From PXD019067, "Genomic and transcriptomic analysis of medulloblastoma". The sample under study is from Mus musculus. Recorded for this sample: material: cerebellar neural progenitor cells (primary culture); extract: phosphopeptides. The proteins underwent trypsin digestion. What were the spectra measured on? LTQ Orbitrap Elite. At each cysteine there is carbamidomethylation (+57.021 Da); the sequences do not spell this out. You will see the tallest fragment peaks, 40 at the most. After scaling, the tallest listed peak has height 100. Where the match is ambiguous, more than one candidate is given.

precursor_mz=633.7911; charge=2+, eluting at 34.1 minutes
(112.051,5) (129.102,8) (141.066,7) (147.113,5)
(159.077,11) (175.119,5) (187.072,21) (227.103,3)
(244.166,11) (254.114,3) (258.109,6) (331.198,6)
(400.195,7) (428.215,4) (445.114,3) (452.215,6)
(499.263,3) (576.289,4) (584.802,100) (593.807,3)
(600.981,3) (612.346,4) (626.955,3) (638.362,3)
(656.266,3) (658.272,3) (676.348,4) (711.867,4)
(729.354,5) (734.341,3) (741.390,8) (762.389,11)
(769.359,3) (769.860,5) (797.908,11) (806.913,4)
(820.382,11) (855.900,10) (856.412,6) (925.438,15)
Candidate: RAGDVLEDS(+79.97)PK
Estimated confidence: 0.99
Modifications: phosphorylation on S9 | Formula: C49H84N15O22P | Error: +1.9 ppm | Bonds covered: 7 of 10 | Source protein: Hepatoma-derived growth factor (Hdgf, P51859) | Protein positions: 157-167 | Neutral mass: 1265.568 Da | Stretches of unproven order: R1-D4
Matched peaks:
(112.051,5) [unknown] (129.102,8) [y1-H2O] (141.066,7) [unknown] (147.113,5) [y1]
(159.077,11) [unknown] (175.119,5) [unknown] (187.072,21) [unknown] (227.103,3) [unknown]
(244.166,11) [y2] (254.114,3) [unknown] (258.109,6) [unknown] (331.198,6) [unknown]
(400.195,7) [b4] (428.215,4) [y4-H3PO4] (445.114,3) [unknown] (452.215,6) [unknown]
(499.263,3) [b5] (576.289,4) [unknown] (584.802,100) [p-H3PO4++] (593.807,3) [unknown]
(600.981,3) [unknown] (612.346,4) [b6] (626.955,3) [unknown] (638.362,3) [unknown]
(656.266,3) [unknown] (658.272,3) [unknown] (676.348,4) [unknown] (711.867,4) [unknown]
(729.354,5) [unknown] (734.341,3) [unknown] (741.390,8) [b7] (762.389,11) [unknown]
(769.359,3) [unknown] (769.860,5) [unknown] (797.908,11) [unknown] (806.913,4) [unknown]
(820.382,11) [unknown] (855.900,10) [unknown] (856.412,6) [b8] (925.438,15) [b9-H3PO4]